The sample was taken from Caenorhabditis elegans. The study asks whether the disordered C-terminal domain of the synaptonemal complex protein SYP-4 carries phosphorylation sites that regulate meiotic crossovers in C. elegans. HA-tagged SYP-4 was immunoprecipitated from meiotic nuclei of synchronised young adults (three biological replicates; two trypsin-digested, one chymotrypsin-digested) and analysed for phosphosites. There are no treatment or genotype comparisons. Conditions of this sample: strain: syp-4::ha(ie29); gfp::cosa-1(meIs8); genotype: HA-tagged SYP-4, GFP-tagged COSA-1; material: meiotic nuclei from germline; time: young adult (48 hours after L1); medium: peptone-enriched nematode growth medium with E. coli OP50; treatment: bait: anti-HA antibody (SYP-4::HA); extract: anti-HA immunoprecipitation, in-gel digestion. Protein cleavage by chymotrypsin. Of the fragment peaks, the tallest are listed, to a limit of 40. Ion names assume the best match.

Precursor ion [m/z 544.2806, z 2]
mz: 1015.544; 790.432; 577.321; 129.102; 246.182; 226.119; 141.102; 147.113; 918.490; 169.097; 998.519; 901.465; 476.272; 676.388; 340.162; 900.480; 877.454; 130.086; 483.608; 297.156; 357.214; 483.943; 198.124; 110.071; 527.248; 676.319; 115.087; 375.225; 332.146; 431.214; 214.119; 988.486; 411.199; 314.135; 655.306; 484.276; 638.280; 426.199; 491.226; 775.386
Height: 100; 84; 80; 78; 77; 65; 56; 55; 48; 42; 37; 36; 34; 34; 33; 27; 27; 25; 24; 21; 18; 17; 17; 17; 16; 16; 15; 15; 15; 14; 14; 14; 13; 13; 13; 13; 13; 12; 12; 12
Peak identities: 988.49 y10, 214.12 b3, 775.39 b9-H2O, 129.10 a2, 110.07 imm H
Proposed sequence: VGGDAAGKHIY
Match probability: 60%
Other contenders: VNAYINHEK (confidence 10%); something unlisted (confidence 30%)
Precursor neutral mass: 1086.547 Da